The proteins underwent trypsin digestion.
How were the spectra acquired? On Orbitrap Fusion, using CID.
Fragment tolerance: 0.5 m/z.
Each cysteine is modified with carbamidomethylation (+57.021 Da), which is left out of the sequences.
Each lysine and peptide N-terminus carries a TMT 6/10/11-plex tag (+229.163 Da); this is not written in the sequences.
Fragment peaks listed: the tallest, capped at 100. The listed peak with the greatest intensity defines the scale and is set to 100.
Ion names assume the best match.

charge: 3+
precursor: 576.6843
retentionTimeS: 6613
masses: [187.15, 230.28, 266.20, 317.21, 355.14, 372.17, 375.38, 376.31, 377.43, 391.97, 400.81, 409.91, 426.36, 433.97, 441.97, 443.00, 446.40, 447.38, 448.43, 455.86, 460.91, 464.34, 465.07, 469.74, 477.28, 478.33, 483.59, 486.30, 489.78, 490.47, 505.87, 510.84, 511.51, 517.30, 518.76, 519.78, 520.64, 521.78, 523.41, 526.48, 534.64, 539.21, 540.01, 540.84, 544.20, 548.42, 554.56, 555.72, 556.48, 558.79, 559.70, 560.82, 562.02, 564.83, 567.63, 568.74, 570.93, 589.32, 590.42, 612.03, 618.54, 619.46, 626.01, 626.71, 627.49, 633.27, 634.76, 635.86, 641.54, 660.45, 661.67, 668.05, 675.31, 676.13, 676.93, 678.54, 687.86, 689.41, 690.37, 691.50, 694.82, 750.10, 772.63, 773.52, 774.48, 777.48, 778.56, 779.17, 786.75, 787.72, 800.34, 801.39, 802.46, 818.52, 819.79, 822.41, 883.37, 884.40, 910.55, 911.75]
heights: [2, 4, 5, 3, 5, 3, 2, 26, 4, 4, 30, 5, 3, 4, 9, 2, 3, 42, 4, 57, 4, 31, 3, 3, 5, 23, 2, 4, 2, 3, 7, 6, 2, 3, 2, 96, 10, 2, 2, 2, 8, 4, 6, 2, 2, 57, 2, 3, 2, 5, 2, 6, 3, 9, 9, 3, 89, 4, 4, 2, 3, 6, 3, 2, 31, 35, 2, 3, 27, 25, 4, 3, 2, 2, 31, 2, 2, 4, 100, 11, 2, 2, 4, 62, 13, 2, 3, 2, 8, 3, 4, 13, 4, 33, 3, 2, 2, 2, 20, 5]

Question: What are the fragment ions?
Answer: {"376.31": "y1", "447.38": "y2", "633.27": "y3", "690.37": "y4", "818.52": "y5", "478.33": "y6++", "534.64": "y7++", "589.32": "b3", "660.45": "b4", "773.52": "b5", "910.55": "b6", "455.86": "b6++", "519.78": "b7++", "548.42": "b8++", "641.54": "b9++", "377.43": "y1 M+1", "448.43": "y2 M+1", "691.50": "y4 M+1", "774.48": "b5 M+1", "911.75": "b6 M+1"}

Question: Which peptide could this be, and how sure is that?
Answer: FLVALHQGWAK
Estimated confidence: very strong

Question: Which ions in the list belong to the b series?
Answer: b3, b4, b5, b6, b7, b8 and b9.

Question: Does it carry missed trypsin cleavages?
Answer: No missed cleavages.

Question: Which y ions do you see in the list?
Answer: y1, y2, y3, y4, y5, y6 and y7.